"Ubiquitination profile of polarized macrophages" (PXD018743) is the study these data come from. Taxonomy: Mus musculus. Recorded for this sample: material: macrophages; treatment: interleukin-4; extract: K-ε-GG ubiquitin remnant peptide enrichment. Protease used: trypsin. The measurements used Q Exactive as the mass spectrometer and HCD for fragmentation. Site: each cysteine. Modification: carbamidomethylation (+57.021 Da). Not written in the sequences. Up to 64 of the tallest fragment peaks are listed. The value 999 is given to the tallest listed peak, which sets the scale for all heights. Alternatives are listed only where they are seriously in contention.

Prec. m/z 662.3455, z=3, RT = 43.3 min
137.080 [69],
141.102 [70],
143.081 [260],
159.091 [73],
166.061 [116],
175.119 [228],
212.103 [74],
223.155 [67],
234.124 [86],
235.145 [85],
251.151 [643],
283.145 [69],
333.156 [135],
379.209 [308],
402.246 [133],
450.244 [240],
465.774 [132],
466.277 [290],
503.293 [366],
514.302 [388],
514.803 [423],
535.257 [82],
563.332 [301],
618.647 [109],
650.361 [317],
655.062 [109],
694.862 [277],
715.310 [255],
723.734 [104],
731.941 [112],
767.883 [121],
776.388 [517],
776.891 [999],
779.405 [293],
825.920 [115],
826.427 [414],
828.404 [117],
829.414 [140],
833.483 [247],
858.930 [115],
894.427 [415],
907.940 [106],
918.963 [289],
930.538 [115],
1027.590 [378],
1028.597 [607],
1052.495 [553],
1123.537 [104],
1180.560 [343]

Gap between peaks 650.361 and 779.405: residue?
Spacing 129.044 -> glutamate (E), residue mass 129.043.

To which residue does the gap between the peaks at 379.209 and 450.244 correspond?
Observed difference: 71.035. Matching residue: alanine (A). Residue mass: 71.037.

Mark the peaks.
| m/z | ion |
|---|---|
| 175.119 | y1 |
| 223.155 | a2 |
| 251.151 | b2 |
| 379.209 | b3 |
| 402.246 | y3 |
| 450.244 | b4 |
| 503.293 | y4 |
| 563.332 | b5 |
| 650.361 | y5 |
| 779.405 | y6 |
| 858.930 | y15-H2O++ |
| 894.427 | y7 |
| 1052.495 | y9 |
| 1123.537 | y10 |
| 1180.560 | y11 |

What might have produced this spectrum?
LHQALK(+114.04)GAGTDEFTLNR
ID confidence: 0.99

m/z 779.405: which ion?
m/z 779.405 is labelled y6, which refers to the last 6 residues (EFTLNR), charge 1+.

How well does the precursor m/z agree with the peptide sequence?
A theoretical m/z of 662.3448 puts the error at +1.0 ppm.